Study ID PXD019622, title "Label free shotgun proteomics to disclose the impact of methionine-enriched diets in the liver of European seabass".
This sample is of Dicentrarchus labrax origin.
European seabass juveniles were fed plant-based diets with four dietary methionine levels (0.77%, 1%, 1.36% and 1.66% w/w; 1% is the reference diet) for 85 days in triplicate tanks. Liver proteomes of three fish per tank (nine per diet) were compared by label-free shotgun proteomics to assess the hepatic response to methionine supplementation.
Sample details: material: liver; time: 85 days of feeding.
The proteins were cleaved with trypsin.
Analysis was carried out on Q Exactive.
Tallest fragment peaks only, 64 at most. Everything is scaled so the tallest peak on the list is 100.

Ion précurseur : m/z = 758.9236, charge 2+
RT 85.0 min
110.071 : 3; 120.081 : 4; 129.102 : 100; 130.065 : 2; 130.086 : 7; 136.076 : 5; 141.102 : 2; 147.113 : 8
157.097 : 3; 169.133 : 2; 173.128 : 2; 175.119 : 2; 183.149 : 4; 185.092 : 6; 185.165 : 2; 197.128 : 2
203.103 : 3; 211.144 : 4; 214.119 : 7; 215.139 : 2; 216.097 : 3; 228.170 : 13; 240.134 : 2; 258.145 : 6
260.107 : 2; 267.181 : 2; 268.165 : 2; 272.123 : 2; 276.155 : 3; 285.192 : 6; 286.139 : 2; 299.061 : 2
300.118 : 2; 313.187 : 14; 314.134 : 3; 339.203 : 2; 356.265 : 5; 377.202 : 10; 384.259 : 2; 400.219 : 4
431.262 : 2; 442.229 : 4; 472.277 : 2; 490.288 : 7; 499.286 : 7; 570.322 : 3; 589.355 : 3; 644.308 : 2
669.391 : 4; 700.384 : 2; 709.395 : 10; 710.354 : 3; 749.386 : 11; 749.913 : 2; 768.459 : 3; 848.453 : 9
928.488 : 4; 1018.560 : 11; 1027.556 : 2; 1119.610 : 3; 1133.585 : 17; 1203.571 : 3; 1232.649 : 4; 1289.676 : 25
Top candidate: VKGVDGLVC[Carbamidomethyl]VLTEK - secure
PTMs: carbamidomethylation on C9 | Chemical formula: C66H117N17O21S | Source protein: Glyoxylate reductase/hydroxypyruvate reductase (grhprb, A0A8C4IWT2) | Protein positions: 80-93 | Taxon: Dicentrarchus labrax | Measured neutral mass: 1515.833 Da | Order not fixed by the main ion series: G6-L7
Assignments: {"y1-H2O": 129.10, "y1-NH3": 130.09, "y1": 147.11, "int GV": 157.10, "int LT-H2O": 197.13, "b2-NH3": 211.14, "int LT": 215.14, "b2": 228.17, "y2-H2O": 258.15, "int VC[Carbamidomethyl]": 260.11, "b3-H2O": 267.18, "b3-NH3": 268.17, "int GVD": 272.12, "y2": 276.16, "b3": 285.19, "int DGL": 286.14, "a4": 356.27, "y3": 377.20, "b4": 384.26, "int KGVD": 400.22, "y4-H2O": 472.28, "y4": 490.29, "b5": 499.29, "y5": 589.36, "b7": 669.39, "y13-H2O(2+)": 700.38, "y13(2+)": 709.40, "y6": 749.39, "parent-H2O(2+)": 749.91, "b8": 768.46, "y7": 848.45, "b9": 928.49, "y9": 1018.56, "b10": 1027.56, "y10": 1133.59, "y11": 1232.65, "y12": 1289.68}